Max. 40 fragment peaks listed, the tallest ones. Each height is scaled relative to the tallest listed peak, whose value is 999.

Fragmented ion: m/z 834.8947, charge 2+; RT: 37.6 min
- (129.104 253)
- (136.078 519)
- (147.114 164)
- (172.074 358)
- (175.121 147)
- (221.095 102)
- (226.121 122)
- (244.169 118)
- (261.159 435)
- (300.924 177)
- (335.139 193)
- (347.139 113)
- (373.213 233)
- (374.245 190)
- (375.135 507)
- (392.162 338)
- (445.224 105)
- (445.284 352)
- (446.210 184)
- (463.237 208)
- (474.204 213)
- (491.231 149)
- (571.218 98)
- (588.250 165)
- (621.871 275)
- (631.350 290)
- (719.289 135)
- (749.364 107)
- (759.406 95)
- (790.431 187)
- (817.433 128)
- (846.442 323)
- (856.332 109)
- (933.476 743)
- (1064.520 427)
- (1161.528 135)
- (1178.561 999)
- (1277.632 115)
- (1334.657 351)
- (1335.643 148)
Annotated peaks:
* 147.114 = y1 +K
* 261.159 = y2 +N
* 374.245 = y3 +L
* 445.284 = y4 +A
* 631.350 = y6 +GE
* 759.406 = y7 +Q
* 846.442 = y8 +S
* 933.476 = y9 +S
* 1064.520 = y10 +M
* 1178.561 = y11 +N
* 1277.632 = y12 +V
* 1334.657 = y13 +G
* 749.364 = y14^2+ +Y
* 172.074 = b2 +GN
* 335.139 = b3 +Y
* 392.162 = b4 +G
* 491.231 = b5 +V
* 129.104 = y1-18
* 1161.528 = y11-17
* 375.135 = b4-17
* 474.204 = b5-17
* 588.250 = b6-17
* 719.289 = b7-17
* 463.237 = a5
* 221.095 = int(YG)
* 136.078 = immonium Y
Shortlist: {"GNYGVNMSSQGEALNK": "almost certain, 99%"}
Modified residues: none | Molecular formula: C68H109N21O26S | Bond coverage: 13 of 15 | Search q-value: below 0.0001 | Order taken from the database: G1-N2, G11-E12

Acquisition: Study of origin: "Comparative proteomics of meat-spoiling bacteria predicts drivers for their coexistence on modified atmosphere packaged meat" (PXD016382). Sample details: material: bacterial cells; medium: meat simulation medium; time: exponential growth phase. For digestion, trypsin was used. MS2 spectra: HCD, acquired on Q Exactive HF-X.